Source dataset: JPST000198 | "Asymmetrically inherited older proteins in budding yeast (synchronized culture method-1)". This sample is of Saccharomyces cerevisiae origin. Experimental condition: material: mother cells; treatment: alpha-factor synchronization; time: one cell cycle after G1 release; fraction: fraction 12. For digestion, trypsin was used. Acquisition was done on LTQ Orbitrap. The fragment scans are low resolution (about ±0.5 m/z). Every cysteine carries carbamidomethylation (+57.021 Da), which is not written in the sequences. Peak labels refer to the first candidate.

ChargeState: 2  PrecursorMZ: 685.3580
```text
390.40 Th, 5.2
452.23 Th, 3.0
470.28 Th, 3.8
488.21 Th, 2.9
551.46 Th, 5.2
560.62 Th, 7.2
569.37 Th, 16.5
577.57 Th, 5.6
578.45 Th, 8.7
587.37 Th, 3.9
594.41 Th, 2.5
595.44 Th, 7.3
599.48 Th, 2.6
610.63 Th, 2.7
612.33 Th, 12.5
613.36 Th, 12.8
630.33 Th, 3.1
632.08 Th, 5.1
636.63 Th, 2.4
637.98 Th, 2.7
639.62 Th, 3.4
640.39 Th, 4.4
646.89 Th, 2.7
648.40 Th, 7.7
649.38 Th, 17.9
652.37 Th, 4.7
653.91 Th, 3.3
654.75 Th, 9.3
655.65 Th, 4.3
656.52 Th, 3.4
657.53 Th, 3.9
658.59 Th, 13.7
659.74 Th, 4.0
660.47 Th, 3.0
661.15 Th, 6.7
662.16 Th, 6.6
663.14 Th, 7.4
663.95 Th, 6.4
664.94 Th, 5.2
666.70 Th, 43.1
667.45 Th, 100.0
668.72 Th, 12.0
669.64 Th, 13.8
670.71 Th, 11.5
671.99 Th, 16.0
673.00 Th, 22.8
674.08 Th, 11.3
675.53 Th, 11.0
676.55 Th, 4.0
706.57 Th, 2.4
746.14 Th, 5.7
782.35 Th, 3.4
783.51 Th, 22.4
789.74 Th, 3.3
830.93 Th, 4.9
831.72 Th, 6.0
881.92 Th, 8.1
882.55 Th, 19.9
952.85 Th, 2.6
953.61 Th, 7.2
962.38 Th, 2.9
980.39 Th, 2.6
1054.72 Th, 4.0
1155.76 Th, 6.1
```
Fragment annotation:
mz,ion
470.28,b5-H2O+
569.37,b6-H2O+ or y10-H2O++
578.45,y10++
587.37,b6+
652.37,y5-NH3+
669.64,y5+
783.51,y6+
882.55,y7+
953.61,y8+
1054.72,y9+
1155.76,y10+
Top hit: ITTTAVNCLNEK(+6.02)
Posterior probability: 0.99
Mods: a heavy SILAC label on K12
Precursor error: +0.0 ppm
Matched intensity: 19%
Cleavages seen: 6 of 11
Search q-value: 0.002
Protein match: Phosphatidylinositol 4,5-bisphosphate 5-phosphatase INP54 (INP54, Q08227)
Protein's organism: Saccharomyces cerevisiae